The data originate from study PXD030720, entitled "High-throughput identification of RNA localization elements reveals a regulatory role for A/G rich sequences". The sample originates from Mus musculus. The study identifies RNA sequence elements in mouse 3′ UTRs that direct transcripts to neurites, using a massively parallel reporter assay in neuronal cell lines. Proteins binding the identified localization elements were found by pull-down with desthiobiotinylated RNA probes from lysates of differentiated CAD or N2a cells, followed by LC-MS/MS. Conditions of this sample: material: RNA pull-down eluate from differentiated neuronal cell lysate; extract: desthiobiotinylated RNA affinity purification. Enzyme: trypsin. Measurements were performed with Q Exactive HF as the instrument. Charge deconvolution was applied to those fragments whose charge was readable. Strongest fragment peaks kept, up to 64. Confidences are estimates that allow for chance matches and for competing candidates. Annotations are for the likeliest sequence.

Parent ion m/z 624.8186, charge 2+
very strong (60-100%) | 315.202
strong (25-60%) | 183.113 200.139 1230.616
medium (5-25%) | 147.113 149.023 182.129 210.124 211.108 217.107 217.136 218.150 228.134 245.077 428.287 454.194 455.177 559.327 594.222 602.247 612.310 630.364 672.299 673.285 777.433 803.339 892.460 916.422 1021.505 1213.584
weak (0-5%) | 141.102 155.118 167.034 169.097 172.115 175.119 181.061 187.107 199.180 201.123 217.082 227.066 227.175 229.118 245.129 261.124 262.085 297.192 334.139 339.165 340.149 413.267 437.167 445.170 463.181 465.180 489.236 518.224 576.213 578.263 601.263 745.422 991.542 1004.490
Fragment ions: y1 +K at 147.113, y2 +A at 218.150, y3 +P at 315.202, y4 +I at 428.287, y5 +M at 559.327, y6 +A at 630.364, y7 +F at 777.433, y8 +D at 892.460, y9 +E at 1021.505, b2 +QV at 228.134, y2-NH3 at 201.123, y3-H2O at 297.192, b2-H2O at 210.124, b2-NH3 at 211.108, b3-H2O at 339.165, b3-NH3 at 340.149, b4-H2O at 454.194, b4-NH3 at 455.177, b5-H2O at 601.263, b5-NH3 at 602.247, b6-H2O at 672.299, b6-NH3 at 673.285, b7-H2O at 803.339, b8-H2O at 916.422, a2 at 200.139, PA-CO internal at 141.102, PA internal at 169.097, ED-CO internal at 217.082, MI-CO internal at 217.136, ED-H2O internal at 227.066, VE internal at 229.118, ED internal at 245.077, MI internal at 245.129, DFA internal at 334.139, EDFA internal at 463.181, DFAM internal at 465.180
First choice: QVEDFAMIPAK (prob. 0.99)
Bonds covered: 9 of 10
Protein match: DNA-directed RNA polymerase III subunit RPC3 (Polr3c, Q9D483)
Position in protein: 378-388
Measured neutral mass: 1247.623 Da
Order taken from the database: Q1-V2